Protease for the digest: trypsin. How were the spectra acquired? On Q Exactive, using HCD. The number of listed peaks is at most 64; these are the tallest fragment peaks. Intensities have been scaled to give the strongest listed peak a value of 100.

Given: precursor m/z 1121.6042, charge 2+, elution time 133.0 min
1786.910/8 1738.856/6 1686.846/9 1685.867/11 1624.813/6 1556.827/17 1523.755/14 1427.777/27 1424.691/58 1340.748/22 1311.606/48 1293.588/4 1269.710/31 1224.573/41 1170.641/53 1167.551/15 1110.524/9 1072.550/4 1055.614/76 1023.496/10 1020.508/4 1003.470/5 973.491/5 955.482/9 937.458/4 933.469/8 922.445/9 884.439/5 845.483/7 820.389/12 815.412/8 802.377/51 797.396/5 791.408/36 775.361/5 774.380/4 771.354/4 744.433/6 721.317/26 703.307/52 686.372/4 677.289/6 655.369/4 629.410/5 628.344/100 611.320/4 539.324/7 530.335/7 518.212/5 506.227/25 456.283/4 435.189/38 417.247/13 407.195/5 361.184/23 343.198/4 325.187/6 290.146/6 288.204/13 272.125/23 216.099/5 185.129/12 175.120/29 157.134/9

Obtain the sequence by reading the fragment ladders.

In neutral form, the 2+ precursor at m/z 1121.6042 has a mass of 2241.194 Da.

y ladder, read from the C-terminal end, beginning with water plus a proton (19.018):
y1 175.120: +156.102 = R
y2 288.204: +113.084 = L/I
y3 417.247: +129.043 = E
y4 530.335: +113.088 = L/I
y5 629.410: +99.075 = V
y6 744.433: +115.023 = D
y7 845.483: +101.050 = T
y9 1055.614: +210.131 = maybe L/I + P; order not shown
y10 1170.641: +115.027 = D
y11 1269.710: +99.069 = V
y12 1340.748: +71.038 = A
y13 1427.777: +87.029 = S
y14 1556.827: +129.050 = E
y15 1685.867: +129.040 = E
y16 1786.910: +101.043 = T
What is left from the last y ion to MH+: 455.29 = a gap (residues unknown)

The b-ion series, read from the N-terminus, with a start of 1.007 (one proton):
b2 185.129: +184.122 = maybe A + L/I; order not shown
b 456.283: +271.154 = a gap (residues unknown)
b 686.372: +230.089 = maybe E + T, or M + V; order not shown
b 815.412: +129.040 = E
b 973.491: +158.079 = maybe A + S, or G + T; order not shown
b 1072.550: +99.059 = V

From these steps alone: <gap 184.122><gap 271.154>TEESAVD<gap 210.131>TDVLELR. Mass does not tell L from I, so L stands for either.

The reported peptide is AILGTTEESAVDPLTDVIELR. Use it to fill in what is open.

- AI: calculated 184.121, observed 184.122
- LGT: calculated 271.153, observed 271.154
- PL: calculated 210.137, observed 210.131
The peptide's calculated mass is 2241.174 Da.

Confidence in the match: 99%
Fragment assignments: 175.12: y1, 288.20: y2, 417.25: y3, 530.34: y4, 629.41: y5, 744.43: y6, 845.48: y7, 1055.61: y9, 1170.64: y10, 1269.71: y11, 1340.75: y12, 1427.78: y13, 1556.83: y14, 1685.87: y15, 1786.91: y16, 185.13: b2, 456.28: b5, 686.37: b7, 815.41: b8, 973.49: b10, 1072.55: b11, 539.32: b6-H2O, 797.40: b8-H2O, 884.44: b9-H2O, 955.48: b10-H2O, 157.13: a2